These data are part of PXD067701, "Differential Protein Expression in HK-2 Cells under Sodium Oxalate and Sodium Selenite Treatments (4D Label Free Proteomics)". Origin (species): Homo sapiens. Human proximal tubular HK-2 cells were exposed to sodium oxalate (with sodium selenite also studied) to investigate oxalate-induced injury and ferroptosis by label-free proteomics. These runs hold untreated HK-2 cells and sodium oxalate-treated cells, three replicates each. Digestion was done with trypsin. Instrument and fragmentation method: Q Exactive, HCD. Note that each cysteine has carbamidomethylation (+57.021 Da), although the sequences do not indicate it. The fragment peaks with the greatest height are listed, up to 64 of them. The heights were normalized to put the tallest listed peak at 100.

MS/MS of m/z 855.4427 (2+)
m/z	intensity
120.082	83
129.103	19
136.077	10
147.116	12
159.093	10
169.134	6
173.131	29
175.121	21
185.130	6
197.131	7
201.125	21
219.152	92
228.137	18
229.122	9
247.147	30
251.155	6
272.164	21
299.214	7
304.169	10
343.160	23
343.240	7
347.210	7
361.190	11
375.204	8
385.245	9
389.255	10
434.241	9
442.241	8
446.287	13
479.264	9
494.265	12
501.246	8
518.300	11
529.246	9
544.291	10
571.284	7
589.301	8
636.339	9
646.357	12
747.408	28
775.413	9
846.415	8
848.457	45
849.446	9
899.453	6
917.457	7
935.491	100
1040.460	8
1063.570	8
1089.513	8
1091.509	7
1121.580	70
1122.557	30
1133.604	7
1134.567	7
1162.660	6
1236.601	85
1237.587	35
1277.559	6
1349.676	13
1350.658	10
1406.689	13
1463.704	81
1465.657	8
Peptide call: FVGGLDWSTTQETLR (0.99)
Modifications: none
Molecular formula: C76H116N20O25
Calculated mass: 1708.8420 Da
Error: +16.8 ppm
Intensity explained: 56%
Bond coverage: 12 of 14
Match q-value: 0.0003
Species: Homo sapiens
Order not fixed by the main ion series: F1-V2, T13-L14
Peaks accounted for: [(120.082, "F immonium"), (159.093, "W immonium"), (175.121, "y1"), (201.125, "internal LD-CO"), (219.152, "a2"), (228.137, "internal GGL"), (229.122, "internal LD"), (247.147, "b2"), (304.169, "b3"), (361.190, "b4"), (389.255, "y3"), (518.300, "y4"), (589.301, "b6"), (646.357, "y5"), (747.408, "y6"), (848.457, "y7"), (935.491, "y8"), (1121.580, "y9"), (1236.601, "y10"), (1349.676, "y11")]